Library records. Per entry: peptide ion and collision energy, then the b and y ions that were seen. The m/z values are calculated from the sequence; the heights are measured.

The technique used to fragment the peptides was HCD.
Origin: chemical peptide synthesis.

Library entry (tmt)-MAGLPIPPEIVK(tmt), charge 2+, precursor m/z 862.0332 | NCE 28
```
[361.211, 12] (b1)
[376.276, 17] (y1)
[432.248, 12] (b2)
[456.292, 9] (y6++)
[475.344, 8] (y2)
[489.269, 14] (b3)
[561.360, 2] (y8++)
[588.428, 7] (y3)
[602.353, 100] (b4)
[699.406, 4] (b5)
[812.490, 58] (b6)
[814.524, 5] (y5)
[911.576, 67] (y6)
[1024.660, 1] (y7)
[1121.713, 36] (y8)
[1135.638, 1] (b9)
[1234.797, 2] (y9)
[1248.722, 1] (b10)
[1291.819, 3] (y10)
[1347.791, 2] (b11)
[1362.856, 2] (y11)
```

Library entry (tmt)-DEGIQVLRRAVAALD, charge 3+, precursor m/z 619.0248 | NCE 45
```
[134.045, 11] (y1)
[247.129, 23] (y2)
[345.197, 33] (b1)
[474.240, 25] (b2)
[531.261, 100] (b3)
[570.832, 10] (b8++)
[644.345, 47] (b4)
[662.907, 7] (y12++)
[691.417, 13] (y13++)
[733.936, 11] (b11++)
[755.939, 21] (y14++)
[769.454, 14] (b12++)
[772.404, 33] (b5)
[871.472, 22] (b6)
```

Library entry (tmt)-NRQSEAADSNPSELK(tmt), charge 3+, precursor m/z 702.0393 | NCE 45
```
[250.661, 10] (b2++)
[314.690, 3] (b3++)
[344.213, 16] (b1)
[358.206, 4] (b4++)
[376.276, 84] (y1)
[401.747, 3] (y5++)
[422.727, 36] (b5++)
[458.246, 16] (b6++)
[489.360, 59] (y2)
[493.764, 17] (b7++)
[500.314, 14] (b2)
[502.285, 9] (y7++)
[551.278, 100] (b8++)
[594.794, 10] (b9++)
[618.402, 35] (y3)
[628.373, 3] (b3)
[651.815, 21] (b10++)
[700.342, 4] (b11++)
[705.434, 57] (y4)
[715.405, 7] (b4)
[802.487, 42] (y5)
[844.447, 17] (b5)
[915.485, 9] (b6)
[986.522, 9] (b7)
[1003.562, 8] (y7)
[1101.549, 46] (b8)
[1118.589, 2] (y8)
[1188.581, 8] (b9)
[1189.626, 3] (y9)
[1302.624, 12] (b10)
```

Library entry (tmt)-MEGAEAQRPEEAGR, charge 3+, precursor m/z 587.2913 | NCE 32
```
[175.119, 18] (y1)
[232.140, 3] (y2)
[303.178, 41] (y3)
[329.661, 15] (y6++)
[361.211, 9] (b1)
[407.712, 4] (y7++)
[432.220, 17] (y4)
[471.741, 1] (y8++)
[490.253, 17] (b2)
[507.260, 100] (y9++)
[547.275, 9] (b3)
[551.779, 50] (b8++)
[561.263, 3] (y5)
[571.781, 1] (y10++)
[600.306, 2] (b9++)
[607.300, 2] (y11++)
[618.312, 24] (b4)
[635.810, 31] (y12++)
[658.315, 73] (y6)
[664.827, 27] (b10++)
[700.332, 19] (y13++)
[729.348, 64] (b11++)
[747.354, 62] (b5)
[764.867, 23] (b12++)
[793.378, 42] (b13++)
[818.392, 15] (b6)
[946.450, 6] (b7)
```

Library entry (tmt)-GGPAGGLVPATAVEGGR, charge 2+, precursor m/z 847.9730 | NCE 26
```
[175.119, 16] (y1)
[232.140, 2] (y2)
[287.192, 19] (b1)
[289.162, 37] (y3)
[344.213, 26] (b2)
[418.204, 6] (y4)
[441.266, 5] (b3)
[512.303, 17] (b4)
[517.273, 4] (y5)
[569.324, 12] (b5)
[588.310, 6] (y6)
[626.346, 22] (b6)
[676.370, 1] (y15++)
[689.358, 5] (y7)
[739.430, 60] (b7)
[760.395, 3] (y8)
[838.498, 100] (b8)
[857.448, 75] (y9)
[956.516, 19] (y10)
[1006.588, 6] (b10)
[1069.600, 7] (y11)
[1107.636, 7] (b11)
[1126.621, 13] (y12)
[1178.673, 8] (b12)
[1183.643, 26] (y13)
[1254.680, 6] (y14)
[1277.741, 6] (b13)
[1351.733, 20] (y15)
[1406.784, 10] (b14)
[1408.754, 14] (y16)
[1520.827, 10] (b16)
```

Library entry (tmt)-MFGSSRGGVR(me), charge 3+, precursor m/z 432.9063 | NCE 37
```
[189.135, 100] (y1)
[279.677, 7] (y5++)
[288.203, 12] (y2)
[345.224, 10] (y3)
[361.211, 100] (b1)
[366.709, 7] (y7++)
[395.220, 23] (y8++)
[402.246, 97] (y4)
[448.237, 8] (b6++)
[468.754, 84] (y9++)
[505.258, 23] (b8++)
[508.279, 67] (b2)
[554.792, 10] (b9++)
[565.301, 90] (b3)
[652.333, 45] (b4)
[739.365, 18] (b5)
```

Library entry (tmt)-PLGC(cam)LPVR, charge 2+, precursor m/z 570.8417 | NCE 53
```
[175.119, 100] (y1)
[274.187, 5] (y2)
[327.223, 6] (b1)
[371.240, 27] (y3)
[440.307, 40] (b2)
[484.324, 7] (y4)
[497.328, 62] (b3)
[657.359, 44] (b4)
[701.376, 4] (y6)
[770.443, 3] (b5)
[814.460, 2] (y7)
```

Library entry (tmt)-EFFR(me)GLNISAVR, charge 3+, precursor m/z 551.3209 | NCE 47
```
[175.119, 100] (y1)
[274.187, 8] (y2)
[345.224, 8] (y3)
[359.213, 55] (b1)
[412.237, 5] (b4++)
[432.257, 33] (y4)
[440.748, 4] (b5++)
[497.290, 9] (b6++)
[506.281, 51] (b2)
[545.341, 17] (y5)
[554.311, 67] (b7++)
[610.853, 8] (b8++)
[647.375, 6] (y11++)
[653.350, 21] (b3)
[654.369, 22] (b9++)
[659.383, 26] (y6)
[772.468, 7] (y7)
[829.489, 34] (y8)
[1107.615, 3] (b7)
```

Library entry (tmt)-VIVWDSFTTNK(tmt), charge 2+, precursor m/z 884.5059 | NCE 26
```
[329.239, 100] (b1)
[376.276, 25] (y1)
[442.323, 88] (b2)
[490.319, 12] (y2)
[541.391, 100] (b3)
[591.366, 25] (y3)
[692.414, 25] (y4)
[727.470, 25] (b4)
[839.482, 12] (y5)
[842.497, 88] (b5)
[926.514, 88] (y6)
[1041.541, 38] (y7)
[1227.621, 62] (y8)
[1326.689, 38] (y9)
[1439.773, 38] (y10)
```

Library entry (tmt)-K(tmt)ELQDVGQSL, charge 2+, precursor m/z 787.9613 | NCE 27
```
[132.102, 2] (y1)
[219.134, 6] (y2)
[347.193, 3] (y3)
[404.214, 2] (y4)
[503.282, 4] (y5)
[536.824, 90] (b5++)
[586.358, 50] (b6++)
[587.428, 2] (b1)
[614.869, 17] (b7++)
[618.309, 2] (y6)
[678.898, 100] (b8++)
[716.471, 5] (b2)
[722.414, 56] (b9++)
[746.368, 1] (y7)
[829.555, 4] (b3)
[957.613, 4] (b4)
[1072.640, 10] (b5)
[1171.709, 7] (b6)
[1228.730, 5] (b7)
[1356.789, 1] (b8)
```